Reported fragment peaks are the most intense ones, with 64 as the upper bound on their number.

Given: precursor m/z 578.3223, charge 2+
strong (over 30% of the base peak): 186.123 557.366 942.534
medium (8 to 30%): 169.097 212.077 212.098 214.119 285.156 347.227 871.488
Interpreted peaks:
- a2, 186.123
- y10, 942.534
- y5, 557.366
- b2, 214.119
- b3, 285.156
- y3, 347.227
- y9, 871.488
Match: NVAAGADPISLK 90%
Mods: none; Elemental formula: C50H86N14O17; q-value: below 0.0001; Residues whose order the peaks leave open: N1-V2, A4-D7, P8-I9, S10-K12

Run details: The sample was taken from Microbacterium sp. Digest: trypsin. Spectrometer: Q Exactive HF.